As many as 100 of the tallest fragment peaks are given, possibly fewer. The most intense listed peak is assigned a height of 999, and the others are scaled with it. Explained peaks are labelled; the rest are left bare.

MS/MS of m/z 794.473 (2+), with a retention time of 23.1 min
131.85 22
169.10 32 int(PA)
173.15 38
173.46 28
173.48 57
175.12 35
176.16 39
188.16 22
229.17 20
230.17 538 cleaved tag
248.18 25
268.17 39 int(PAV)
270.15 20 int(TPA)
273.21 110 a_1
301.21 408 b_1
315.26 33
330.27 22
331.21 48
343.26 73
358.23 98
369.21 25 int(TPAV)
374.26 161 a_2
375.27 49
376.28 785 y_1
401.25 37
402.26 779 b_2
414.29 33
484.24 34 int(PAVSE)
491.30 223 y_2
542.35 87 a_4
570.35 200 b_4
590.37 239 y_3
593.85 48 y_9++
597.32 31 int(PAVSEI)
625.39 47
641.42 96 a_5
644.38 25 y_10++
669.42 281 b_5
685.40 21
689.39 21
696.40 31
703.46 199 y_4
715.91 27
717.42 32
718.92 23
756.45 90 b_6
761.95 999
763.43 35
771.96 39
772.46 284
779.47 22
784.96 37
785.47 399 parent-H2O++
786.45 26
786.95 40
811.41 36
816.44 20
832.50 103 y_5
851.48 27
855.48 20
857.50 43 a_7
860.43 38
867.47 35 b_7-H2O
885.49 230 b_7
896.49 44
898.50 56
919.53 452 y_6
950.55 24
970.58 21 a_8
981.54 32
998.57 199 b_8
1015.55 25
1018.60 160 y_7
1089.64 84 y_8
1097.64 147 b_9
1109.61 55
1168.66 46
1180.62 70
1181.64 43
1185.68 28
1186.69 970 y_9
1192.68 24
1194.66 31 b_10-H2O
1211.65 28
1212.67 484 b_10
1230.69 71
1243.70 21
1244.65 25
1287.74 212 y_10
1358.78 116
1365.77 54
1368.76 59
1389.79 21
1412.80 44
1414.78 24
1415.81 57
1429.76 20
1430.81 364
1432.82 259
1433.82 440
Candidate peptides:
- [TMT6plex]-ATPAVSEIVDK[TMT6plex] | very strong
PTMs: a TMT 6/10/11-plex tag on the N-terminus and a TMT 6/10/11-plex tag on K11; Chemical formula: C65[13C]8H124N14[15N]2O22; Protein: Uncharacterized protein (CHLRE_13g581650v5, A0A2K3D0E8); Species: Chlamydomonas reinhardtii; Precursor neutral mass: 1586.931 Da

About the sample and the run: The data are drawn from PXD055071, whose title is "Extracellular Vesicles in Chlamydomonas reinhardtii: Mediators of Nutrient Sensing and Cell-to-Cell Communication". This sample is of Chlamydomonas reinhardtii origin. Experimental condition: material: extracellular vesicles from culture medium. The digesting enzyme was trypsin. Instrument = Orbitrap Fusion; fragmentation = HCD.